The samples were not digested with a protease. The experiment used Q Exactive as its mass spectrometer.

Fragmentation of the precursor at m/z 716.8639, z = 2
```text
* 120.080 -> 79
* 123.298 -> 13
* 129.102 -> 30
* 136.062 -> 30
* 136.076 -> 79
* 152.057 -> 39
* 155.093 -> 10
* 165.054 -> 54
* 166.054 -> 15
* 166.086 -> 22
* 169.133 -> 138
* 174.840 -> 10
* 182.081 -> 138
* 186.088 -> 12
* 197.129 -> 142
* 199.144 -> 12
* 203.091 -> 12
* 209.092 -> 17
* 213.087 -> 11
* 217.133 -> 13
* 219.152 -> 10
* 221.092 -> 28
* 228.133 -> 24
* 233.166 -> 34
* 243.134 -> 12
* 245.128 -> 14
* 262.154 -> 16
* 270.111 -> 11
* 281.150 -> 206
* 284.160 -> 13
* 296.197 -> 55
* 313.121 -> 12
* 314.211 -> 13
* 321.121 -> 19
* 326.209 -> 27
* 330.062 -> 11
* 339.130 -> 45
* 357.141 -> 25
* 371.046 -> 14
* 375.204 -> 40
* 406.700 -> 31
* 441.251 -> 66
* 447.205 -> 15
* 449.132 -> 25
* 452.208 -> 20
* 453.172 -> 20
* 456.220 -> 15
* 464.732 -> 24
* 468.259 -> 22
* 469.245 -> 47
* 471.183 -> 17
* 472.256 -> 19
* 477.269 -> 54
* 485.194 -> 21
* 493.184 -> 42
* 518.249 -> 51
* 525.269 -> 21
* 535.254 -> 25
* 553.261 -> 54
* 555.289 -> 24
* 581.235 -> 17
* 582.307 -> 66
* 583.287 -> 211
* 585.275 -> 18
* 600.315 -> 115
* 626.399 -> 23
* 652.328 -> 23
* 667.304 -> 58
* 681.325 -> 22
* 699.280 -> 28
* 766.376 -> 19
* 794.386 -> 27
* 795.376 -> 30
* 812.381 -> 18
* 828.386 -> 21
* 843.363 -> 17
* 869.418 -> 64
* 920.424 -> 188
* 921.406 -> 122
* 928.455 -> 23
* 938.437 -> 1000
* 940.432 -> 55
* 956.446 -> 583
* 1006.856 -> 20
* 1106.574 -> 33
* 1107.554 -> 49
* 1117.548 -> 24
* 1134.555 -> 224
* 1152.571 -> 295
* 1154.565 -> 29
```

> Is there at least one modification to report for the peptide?
No, there is none to report.

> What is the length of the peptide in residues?
Number of residues: 13.

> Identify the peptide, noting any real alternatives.
QPFINPDGSPVVY
Certainty: 99%

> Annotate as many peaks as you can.
immonium F: 120.080
immonium Y: 136.076
internal PV-CO: 169.133
y1: 182.081
internal PV: 197.129
internal VV: 199.144
b2-NH3: 209.092
internal PD: 213.087
internal PF-CO: 217.133
internal IN: 228.133
internal PF: 245.128
y2: 281.150
internal SPV: 284.160
internal PVV: 296.197
internal PDGS: 357.141
internal FIN: 375.204
b4-H2O: 468.259
b4-NH3: 469.245
internal PFIN: 472.256
y4: 477.269
internal PDGSPV: 553.261
b5-H2O: 582.307
b5-NH3: 583.287
b5: 600.315
b7-H2O: 794.386
b7-NH3: 795.376
b8: 869.418
a9: 928.455
b9-H2O: 938.437
b9: 956.446
b11-H2O: 1134.555
b11: 1152.571